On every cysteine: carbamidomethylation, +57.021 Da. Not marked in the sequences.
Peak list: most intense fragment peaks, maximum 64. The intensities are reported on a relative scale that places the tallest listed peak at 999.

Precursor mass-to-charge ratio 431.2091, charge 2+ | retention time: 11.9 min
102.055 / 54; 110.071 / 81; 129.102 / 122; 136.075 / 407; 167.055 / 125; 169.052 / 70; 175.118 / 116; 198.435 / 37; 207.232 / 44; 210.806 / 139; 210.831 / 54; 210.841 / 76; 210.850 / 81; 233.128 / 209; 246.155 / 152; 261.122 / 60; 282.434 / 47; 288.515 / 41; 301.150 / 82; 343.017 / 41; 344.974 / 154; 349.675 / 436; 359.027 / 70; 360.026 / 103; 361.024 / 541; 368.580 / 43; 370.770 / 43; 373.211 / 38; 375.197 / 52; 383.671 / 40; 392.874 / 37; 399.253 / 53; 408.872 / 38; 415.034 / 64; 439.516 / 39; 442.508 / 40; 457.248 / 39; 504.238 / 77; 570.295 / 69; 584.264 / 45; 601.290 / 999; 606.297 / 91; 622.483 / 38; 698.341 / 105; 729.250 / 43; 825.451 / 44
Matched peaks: 175.118 = y(1); 246.155 = y(2); 375.197 = y(3); 504.238 = y(4); 601.290 = y(5); 301.150 = y(5)++; 698.341 = y(6); 349.675 = y(6)++; 261.122 = b(2); 584.264 = y(5)-NH3; 233.128 = a(2); 102.055 = Imm-E; 136.075 = Imm-Y
Match: YPPEEAR (firm)
Formula: C38H56N10O13 | Error: +0.9 ppm | Explained intensity: 52% | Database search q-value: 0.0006 | From protein: EGF and laminin G domain-containing protein-like (LOC116295432, A0A6P8HRT5) | Protein positions: 488-494 | Neutral mass: 860.404 Da

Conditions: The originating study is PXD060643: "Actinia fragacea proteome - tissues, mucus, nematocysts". The specimen is from Actinia fragacea. The sample: extract: SDT buffer protein extract, trypsin digest. enzyme=trypsin. Run on Q Exactive HF.